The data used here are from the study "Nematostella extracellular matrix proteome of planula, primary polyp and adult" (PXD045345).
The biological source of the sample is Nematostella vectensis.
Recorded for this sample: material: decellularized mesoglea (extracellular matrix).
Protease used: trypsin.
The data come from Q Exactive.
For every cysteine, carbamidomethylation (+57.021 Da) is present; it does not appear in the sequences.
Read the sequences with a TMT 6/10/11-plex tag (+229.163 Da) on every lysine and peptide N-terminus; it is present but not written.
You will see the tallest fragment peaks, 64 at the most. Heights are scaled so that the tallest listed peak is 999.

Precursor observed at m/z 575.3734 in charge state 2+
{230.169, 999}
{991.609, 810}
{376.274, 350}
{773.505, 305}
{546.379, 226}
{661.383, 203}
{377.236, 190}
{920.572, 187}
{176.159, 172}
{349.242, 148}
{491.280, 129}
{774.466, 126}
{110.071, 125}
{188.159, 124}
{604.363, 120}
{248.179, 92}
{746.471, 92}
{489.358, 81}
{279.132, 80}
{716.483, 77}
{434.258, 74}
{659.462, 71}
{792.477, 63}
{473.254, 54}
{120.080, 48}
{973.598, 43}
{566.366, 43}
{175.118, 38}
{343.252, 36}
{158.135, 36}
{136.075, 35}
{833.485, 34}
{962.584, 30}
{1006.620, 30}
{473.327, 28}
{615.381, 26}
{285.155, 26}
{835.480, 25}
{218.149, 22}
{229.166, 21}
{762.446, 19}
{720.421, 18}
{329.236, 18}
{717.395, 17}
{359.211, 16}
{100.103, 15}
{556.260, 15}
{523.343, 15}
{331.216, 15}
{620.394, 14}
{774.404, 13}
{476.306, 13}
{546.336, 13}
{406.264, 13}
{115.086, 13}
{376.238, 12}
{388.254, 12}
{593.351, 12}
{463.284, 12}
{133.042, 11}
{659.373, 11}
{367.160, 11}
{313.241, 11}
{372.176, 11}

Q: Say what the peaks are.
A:
  120.08 imm F
  230.17 whole tag
  285.16 internal GGLG
  349.24 a1
  376.27 y1
  377.24 b1
  406.26 a2
  434.26 b2
  463.28 a3
  489.36 y2
  491.28 b3
  546.38 y3
  566.37 prec-H2O^2
  604.36 b4
  659.46 y4
  661.38 b5
  716.48 y5
  746.47 a6
  773.51 y6
  774.47 b6

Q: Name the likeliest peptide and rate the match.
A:
1. FGGLGIK	confident, 99%